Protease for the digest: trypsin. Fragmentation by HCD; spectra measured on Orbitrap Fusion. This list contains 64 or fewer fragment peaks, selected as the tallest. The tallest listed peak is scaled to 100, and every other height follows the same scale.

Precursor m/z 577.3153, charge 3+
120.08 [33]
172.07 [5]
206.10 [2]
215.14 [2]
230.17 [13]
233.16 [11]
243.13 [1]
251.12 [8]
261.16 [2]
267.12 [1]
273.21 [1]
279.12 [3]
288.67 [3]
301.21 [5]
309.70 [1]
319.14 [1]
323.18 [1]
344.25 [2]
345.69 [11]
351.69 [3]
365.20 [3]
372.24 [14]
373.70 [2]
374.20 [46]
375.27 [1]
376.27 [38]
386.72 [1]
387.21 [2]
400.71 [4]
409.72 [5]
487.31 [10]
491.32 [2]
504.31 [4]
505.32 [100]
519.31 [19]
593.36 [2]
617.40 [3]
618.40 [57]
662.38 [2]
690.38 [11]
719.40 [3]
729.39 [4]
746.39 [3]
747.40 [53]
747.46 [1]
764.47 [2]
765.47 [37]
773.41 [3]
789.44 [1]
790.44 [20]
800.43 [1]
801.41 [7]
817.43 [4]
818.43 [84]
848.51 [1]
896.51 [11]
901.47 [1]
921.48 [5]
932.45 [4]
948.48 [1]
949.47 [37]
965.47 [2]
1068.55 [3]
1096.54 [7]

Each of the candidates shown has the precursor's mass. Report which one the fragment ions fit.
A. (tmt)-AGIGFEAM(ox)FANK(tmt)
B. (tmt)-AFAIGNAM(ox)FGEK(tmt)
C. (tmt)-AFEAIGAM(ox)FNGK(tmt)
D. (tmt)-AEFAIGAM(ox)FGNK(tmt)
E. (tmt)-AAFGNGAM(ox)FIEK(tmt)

It's E: (tmt)-AAFGNGAM(ox)FIEK(tmt). Matches among the b and y ions: 2 for A, 4 for B, 2 for C, 2 for D and 12 for E.

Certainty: very high
Peak annotations: 505.32 [y(2)], 818.43 [b(7)], 618.40 [y(3)], 747.40 [b(6)], 376.27 [y(1)], 765.47 [y(4)], 120.08 [immonium F], 790.44 [a(7)], 519.31 [b(3)], 372.24 [b(2)], 230.17 [cleaved tag], 690.38 [b(5)], 233.16 [int FI-28], 487.31 [y(2)-18], 801.41 [b(7)-17], 172.07 [int GN], 301.21 [b(1)], 729.39 [b(6)-18], 719.40 [a(6)], 662.38 [a(5)], 261.16 [int FI], 491.32 [a(3)], 965.47 [b(8)], 215.14 [int IE-28], 344.25 [a(2)], 800.43 [b(7)-18], 273.21 [a(1)], 319.14 [int FGN], 747.46 [y(4)-18], 848.51 [y(5)-64], 901.47 [b(8)-64], 243.13 [int IE], 309.70 [y(3)^2]